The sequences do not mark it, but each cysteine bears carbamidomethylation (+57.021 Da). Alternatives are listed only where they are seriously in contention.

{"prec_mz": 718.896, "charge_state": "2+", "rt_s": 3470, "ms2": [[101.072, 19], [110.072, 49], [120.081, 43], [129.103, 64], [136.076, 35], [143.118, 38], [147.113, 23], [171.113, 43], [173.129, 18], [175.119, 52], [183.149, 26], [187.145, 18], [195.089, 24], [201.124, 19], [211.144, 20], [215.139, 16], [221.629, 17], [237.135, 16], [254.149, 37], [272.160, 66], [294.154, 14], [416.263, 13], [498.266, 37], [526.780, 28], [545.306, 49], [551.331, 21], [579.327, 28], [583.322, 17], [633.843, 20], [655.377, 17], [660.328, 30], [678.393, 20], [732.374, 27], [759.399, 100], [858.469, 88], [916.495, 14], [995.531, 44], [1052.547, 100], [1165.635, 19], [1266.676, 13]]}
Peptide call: GLTLGHVVDEIQR - very high, 99%
Calculated mass: 1435.7783 Da; Explained intensity: 76%; Protein: Peroxisomal bifunctional enzyme (EHHADH, Q08426); Organism: Homo sapiens; Residues the ladder does not order: G1-L2, I11-Q12
Ion assignments:
175.119,y_1
416.263,y_3
545.306,y_4
660.328,y_5
759.399,y_6
858.469,y_7
995.531,y_8
498.266,y_8^2
1052.547,y_9
526.780,y_9^2
1165.635,y_10
583.322,y_10^2
1266.676,y_11
633.843,y_11^2
171.113,b_2
272.160,b_3
579.327,b_6
678.393,b_7
254.149,b_3-18
143.118,a_2
551.331,a_6
187.145,internal-LT-28
195.089,internal-GH
215.139,internal-LT
237.135,internal-HV
294.154,internal-GHV
101.072,immonium Q
110.072,immonium H

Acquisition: In terms of species, the sample is from Homo sapiens. Sample conditions: material: liver tissue; method: LC-MS/MS, Q Exactive HF. Fragmentation = HCD.